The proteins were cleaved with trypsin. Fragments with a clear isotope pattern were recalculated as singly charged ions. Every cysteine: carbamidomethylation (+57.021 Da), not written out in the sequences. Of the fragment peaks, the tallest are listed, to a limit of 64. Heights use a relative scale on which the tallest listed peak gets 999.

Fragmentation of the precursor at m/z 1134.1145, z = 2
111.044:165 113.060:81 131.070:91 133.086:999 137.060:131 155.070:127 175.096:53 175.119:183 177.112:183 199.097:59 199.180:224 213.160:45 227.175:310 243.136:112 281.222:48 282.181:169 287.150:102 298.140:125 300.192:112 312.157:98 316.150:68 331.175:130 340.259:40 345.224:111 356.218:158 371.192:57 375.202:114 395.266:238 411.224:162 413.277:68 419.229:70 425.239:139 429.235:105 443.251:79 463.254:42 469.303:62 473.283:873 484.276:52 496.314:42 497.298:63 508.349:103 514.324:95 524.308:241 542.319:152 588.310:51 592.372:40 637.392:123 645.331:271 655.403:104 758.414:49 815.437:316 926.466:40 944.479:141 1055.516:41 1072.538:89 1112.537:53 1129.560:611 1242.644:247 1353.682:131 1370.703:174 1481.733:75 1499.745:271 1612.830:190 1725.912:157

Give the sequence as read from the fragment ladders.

Since the precursor at m/z 1134.1145 has charge 2+, its neutral mass is 2266.214 Da.

In the y series, reading runs from the C-terminus and begins at water plus a proton (19.018):
y1 175.119: +156.101 = R
y3 345.224: +170.105 = a gap that could be A + V, or G + L/I
y ion 473.283: +128.059 = a gap that could be Q, or A + G
y ion 588.310: +115.027 = D
y ion 645.331: +57.021 = G
y ion 758.414: +113.083 = L/I
y ion 815.437: +57.023 = G
y ion 944.479: +129.042 = E
y ion 1072.538: +128.059 = Q
y ion 1129.560: +57.022 = G
y ion 1242.644: +113.084 = L/I
y ion 1370.703: +128.059 = Q
y ion 1499.745: +129.042 = E
y ion 1612.830: +113.085 = L/I
y ion 1725.912: +113.082 = L/I
From the last y ion up to MH+: 541.31 = a stretch that the mass alone does not identify

Series: b; read from: N-terminus; start: a proton (1.007):
b2 227.175: +226.168 = tentatively L/I + L/I
b3 356.218: +129.043 = E
b4 443.251: +87.033 = S
b5 542.319: +99.068 = V
b6 655.403: +113.084 = L/I

These singly charged ions give only part of the sequence: [226.168 Da]ESVLLEQLGQEGLGD[128.059 Da][170.105 Da]R. Leu and Ile weigh the same, so both are written L.

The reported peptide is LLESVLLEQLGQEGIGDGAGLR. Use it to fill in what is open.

The gap of 226.168 is LL, calculated 226.168.
The gap of 128.059 is GA, calculated 128.059.
The gap of 170.105 is GL, calculated 170.106.
The whole peptide comes to 2266.217 Da, against 2266.214 measured.

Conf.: confident
Annotated peaks: 175.119 = y1, 199.180 = a2, 213.160 = internal VL, 227.175 = b2, 282.181 = internal SVL-H2O, 298.140 = internal ESV-H2O, 300.192 = internal SVL, 316.150 = internal ESV, 345.224 = y3, 356.218 = b3, 371.192 = internal LEQ, 413.277 = internal SVLL, 425.239 = b4-H2O, 429.235 = internal LESV, 443.251 = b4, 473.283 = y5, 484.276 = internal LLEQ, 514.324 = a5, 524.308 = b5-H2O, 542.319 = b5, 588.310 = y6, 637.392 = b6-H2O, 645.331 = y7, 655.403 = b6, 758.414 = y8, 815.437 = y9, 926.466 = y10-H2O, 944.479 = y10, 1055.516 = y11-NH3, 1072.538 = y11, 1112.537 = y12-NH3, 1129.560 = y12, 1242.644 = y13, 1353.682 = y14-NH3, 1370.703 = y14, 1481.733 = y15-H2O, 1499.745 = y15, 1612.830 = y16, 1725.912 = y17